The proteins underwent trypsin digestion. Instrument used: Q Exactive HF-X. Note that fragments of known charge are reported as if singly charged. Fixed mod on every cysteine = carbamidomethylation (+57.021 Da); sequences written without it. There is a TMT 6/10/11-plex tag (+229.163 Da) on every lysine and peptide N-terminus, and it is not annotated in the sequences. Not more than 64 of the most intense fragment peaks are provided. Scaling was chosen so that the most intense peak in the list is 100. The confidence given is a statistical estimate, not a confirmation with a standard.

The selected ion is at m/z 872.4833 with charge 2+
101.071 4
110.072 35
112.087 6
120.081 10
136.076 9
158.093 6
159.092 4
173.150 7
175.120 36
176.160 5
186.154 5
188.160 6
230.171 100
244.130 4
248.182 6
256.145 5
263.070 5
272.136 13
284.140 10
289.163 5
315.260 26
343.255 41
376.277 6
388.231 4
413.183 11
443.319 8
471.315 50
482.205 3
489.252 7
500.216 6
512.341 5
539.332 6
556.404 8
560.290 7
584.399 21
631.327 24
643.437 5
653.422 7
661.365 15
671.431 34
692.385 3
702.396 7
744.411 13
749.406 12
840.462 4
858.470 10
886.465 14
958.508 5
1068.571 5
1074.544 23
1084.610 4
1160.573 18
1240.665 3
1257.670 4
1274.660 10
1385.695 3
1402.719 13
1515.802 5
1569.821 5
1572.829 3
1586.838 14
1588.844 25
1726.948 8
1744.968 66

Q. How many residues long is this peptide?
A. Its length is 13 residues.

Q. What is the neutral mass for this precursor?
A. 1742.952 Da, obtained as 2 × (m/z − 1.00728).

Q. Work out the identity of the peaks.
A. 175.12: y1 +R, 289.16: y2 +N, 388.23: y3 +V, 661.37: y6 +SSV, 1160.57: y10, 343.26: b1 +L, 471.32: b2 +Q, 584.40: b3 +L, 671.43: b4 +S, 1257.67: b9, 158.09: y1-NH3, 272.14: y2-NH3, 653.42: b4-H2O, 315.26: a1, 443.32: a2, 556.40: a3, 643.44: a4, 413.18: PWE internal, 500.22: SPWE internal, 101.07: Q immonium, 112.09: R-NH3 immonium, 159.09: W immonium, 230.17: tag ion

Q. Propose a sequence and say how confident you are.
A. LQLSPWESSVVNR
Est. probability: 99%

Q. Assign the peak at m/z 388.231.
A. Assignment for m/z 388.231: y3, i.e. the last 3 residues (VNR), charge 1+.